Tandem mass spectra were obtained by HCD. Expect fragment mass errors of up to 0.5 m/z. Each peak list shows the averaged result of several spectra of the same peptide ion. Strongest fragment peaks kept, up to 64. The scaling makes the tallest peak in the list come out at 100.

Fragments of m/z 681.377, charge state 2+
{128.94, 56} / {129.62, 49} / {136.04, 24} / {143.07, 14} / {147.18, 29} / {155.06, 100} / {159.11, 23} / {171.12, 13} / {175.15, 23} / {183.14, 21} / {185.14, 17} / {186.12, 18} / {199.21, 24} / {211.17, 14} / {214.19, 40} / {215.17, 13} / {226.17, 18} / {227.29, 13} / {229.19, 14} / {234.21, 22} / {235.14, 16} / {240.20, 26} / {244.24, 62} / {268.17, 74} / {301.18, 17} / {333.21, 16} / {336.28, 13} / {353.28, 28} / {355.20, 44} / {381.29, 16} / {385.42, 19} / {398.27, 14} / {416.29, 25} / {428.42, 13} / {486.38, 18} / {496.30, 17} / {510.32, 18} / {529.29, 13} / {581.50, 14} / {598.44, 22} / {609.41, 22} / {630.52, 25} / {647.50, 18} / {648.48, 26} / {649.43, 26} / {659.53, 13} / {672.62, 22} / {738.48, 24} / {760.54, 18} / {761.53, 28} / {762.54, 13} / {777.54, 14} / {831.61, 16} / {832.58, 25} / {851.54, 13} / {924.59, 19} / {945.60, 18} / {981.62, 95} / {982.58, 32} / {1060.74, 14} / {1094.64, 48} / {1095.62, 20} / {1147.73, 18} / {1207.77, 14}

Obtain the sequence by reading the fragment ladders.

In neutral form, the 2+ precursor at m/z 681.377 has a mass of 1360.739 Da.

The y series goes from the C-terminus, and its starting value is water plus a proton (19.018):
y1 147.18: +128.16 = K/Q
y2 244.24: +97.06 = P
y4 486.38: +242.14 = perhaps E + L/I, or K/Q + N (order unknown)
y5 649.43: +163.05 = Y
y6 777.54: +128.11 = K/Q
y7 924.59: +147.05 = F
y8 981.62: +57.03 = G
y9 1094.64: +113.02 = L/I
y10 1207.77: +113.13 = L/I
From: last y ion; to: whole peptide (MH+); difference: 153.98 = perhaps G + P (order unknown)

b series (read from the N-terminus; start 1.007, a proton):
b2 155.06: +154.05 = perhaps G + P (order unknown)
b3 268.17: +113.11 = L/I
b4 381.29: +113.12 = L/I

The steps fix <154.05>LLGF(K/Q)Y<242.14>P(K/Q), where a mass stands for residues that they leave open. L is written for L/I.

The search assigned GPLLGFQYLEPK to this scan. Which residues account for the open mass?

GP accounts for the 154.05 gap (calc. 154.074).
LE accounts for the 242.14 gap (calc. 242.127).
Whole peptide: calculated 1360.739 Da, measured 1360.739.

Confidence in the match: confident
Peak annotations: 147.18 is y1, 244.24 is y2, 486.38 is y4, 649.43 is y5, 777.54 is y6, 924.59 is y7, 981.62 is y8, 1094.64 is y9, 1207.77 is y10, 155.06 is b2, 268.17 is b3, 381.29 is b4, 226.17 is y2-H2O, 240.20 is a3, 353.28 is a4, 672.62 is precursor-H2O²⁺, 136.04 is immonium Y, 982.58 is y8 13C, 1095.62 is y9 13C